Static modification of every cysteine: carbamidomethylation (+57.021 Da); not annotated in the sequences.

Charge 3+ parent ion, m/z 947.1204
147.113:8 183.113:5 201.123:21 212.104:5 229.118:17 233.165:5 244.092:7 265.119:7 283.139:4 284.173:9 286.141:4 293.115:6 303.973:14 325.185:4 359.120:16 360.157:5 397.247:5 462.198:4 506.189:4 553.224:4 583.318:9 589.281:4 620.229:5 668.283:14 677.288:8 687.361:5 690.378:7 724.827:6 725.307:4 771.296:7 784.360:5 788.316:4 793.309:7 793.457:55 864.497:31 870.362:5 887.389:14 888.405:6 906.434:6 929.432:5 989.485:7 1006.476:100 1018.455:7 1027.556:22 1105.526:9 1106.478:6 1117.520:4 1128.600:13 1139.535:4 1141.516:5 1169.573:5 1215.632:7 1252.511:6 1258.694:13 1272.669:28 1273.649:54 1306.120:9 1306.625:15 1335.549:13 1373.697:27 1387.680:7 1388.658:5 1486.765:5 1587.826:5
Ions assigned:
147.11,y1 +K
284.17,y2 +H
583.32,y5 +GEI
793.46,y7 +PI
864.50,y8 +A
1027.56,y9 +Y
1128.60,y10 +T
1215.63,y11 +S
1272.67,y12 +G
1373.70,y13 +T
687.36,y13(2+)
1486.77,y14 +I
1587.83,y15 +T
989.49,y18(2+) +NEF
1169.57,y21(2+) +CSL
1306.12,y24(2+) +GDT
229.12,b2 +VE
286.14,b3 +G
1252.51,b11
1335.55,b12-H2O
201.12,a2
265.12,internal-TY
462.20,internal-TCSL
1306.63,y24(2+) iso1
Peptide: VEGDTCSLNEFTITGSTYAPIGEIHK 0.99
Elemental formula: C123H191N31O44S
Mass error: +0.4 ppm
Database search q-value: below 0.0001
Protein match: Calcium-transporting ATPase (ATP2A2, A0AAA9T933)
Residues: 372-397
Measured neutral mass: 2838.339 Da
Order not shown by the fragments: V1-E2, D4-T5, C6-L8, N9-F11, P20-I21, G22-I24
Likely also present: DQDFNPAVPLAENFCR/2 at m/z 946.93, with b2 244.09, b3 359.12, b4 506.19, b5 620.23, y5 725.31, b7 788.32, b8 887.39, y8 1006.48, y12 1387.68

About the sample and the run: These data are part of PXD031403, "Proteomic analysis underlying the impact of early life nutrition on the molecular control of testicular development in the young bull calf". Species: Bos taurus. Conditions of this sample: material: testes parenchyma. The proteins underwent trypsin digestion. The instrument was Q Exactive, and the fragmentation method was HCD.